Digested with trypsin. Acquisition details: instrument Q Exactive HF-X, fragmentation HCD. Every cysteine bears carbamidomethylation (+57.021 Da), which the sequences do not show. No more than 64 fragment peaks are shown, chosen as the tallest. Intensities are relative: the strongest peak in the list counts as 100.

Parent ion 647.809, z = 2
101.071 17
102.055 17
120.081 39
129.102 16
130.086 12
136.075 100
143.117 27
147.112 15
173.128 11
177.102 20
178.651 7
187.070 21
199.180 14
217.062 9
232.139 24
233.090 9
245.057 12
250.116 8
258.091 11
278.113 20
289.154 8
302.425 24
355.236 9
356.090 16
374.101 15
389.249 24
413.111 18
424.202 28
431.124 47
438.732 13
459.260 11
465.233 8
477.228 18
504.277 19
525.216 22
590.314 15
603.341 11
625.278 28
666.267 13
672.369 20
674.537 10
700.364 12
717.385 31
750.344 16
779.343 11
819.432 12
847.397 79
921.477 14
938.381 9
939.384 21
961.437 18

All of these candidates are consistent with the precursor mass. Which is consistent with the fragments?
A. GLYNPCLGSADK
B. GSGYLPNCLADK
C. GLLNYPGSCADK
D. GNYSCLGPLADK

Option A.

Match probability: 99%
Interpreted peaks: 147.11 = y1, 477.23 = y5, 590.31 = y6, 750.34 = y7, 847.40 = y8, 424.20 = y8(2+), 961.44 = y9, 129.10 = y1-18, 130.09 = y1-17, 143.12 = a2, 136.08 = immonium Y